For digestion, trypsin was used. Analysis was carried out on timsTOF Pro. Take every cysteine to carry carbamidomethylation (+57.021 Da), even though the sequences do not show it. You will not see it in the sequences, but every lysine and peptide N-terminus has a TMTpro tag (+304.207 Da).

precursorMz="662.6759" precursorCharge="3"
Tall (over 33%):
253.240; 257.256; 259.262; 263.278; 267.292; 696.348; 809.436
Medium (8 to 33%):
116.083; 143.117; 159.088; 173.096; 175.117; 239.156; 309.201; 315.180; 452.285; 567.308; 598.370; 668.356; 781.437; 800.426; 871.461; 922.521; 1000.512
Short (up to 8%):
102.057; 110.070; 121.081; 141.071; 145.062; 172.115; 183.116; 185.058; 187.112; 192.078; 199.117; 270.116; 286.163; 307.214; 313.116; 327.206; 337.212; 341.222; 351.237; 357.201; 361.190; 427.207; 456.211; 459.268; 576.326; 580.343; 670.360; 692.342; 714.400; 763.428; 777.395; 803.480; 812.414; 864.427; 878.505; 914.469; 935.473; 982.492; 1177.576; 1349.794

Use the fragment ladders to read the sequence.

In neutral form, the 3+ precursor at m/z 662.6759 has a mass of 1985.006 Da.

y ladder from the C-terminus, baseline water + proton = 19.018:
y1 175.117: +156.099 = R
y? 777.395: +602.278 = an unresolved gap
y? 864.427: +87.032 = S
y? 935.473: +71.046 = A
The whole peptide (MH+) lies 1050.54 above the last y ion, matching an unresolved gap

Beginning at a proton (1.007), read the b ions from the N-terminus:
b1 452.285: +451.278 = F with the terminal +304.21
b2 567.308: +115.023 = D
b3 696.348: +129.040 = E
b4 809.436: +113.088 = L/I
b5 922.521: +113.085 = L/I

Across the two ladders, b 922.521 to the complement of y 935.473: 129.03 = E

Sequence with mass gaps: FDELLEAS[602.278]R. L = Leu or Ile.

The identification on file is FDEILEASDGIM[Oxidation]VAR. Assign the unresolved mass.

602.278: DGIM[Oxidation]VA, 602.273 by calculation
Calculated mass 1985.010 Da; observed 1985.006 Da.

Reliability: 99%
Fragment ions: 175.117 is y1 | 452.285 is b1 | 567.308 is b2 | 598.370 is y6-CH4SO | 668.356 is a3 | 696.348 is b3 | 777.395 is y7 | 781.437 is a4 | 800.426 is y8-CH4SO | 809.436 is b4 | 864.427 is y8 | 871.461 is y9-CH4SO | 922.521 is b5 | 935.473 is y9 | 1000.512 is y10-CH4SO | 1177.576 is y11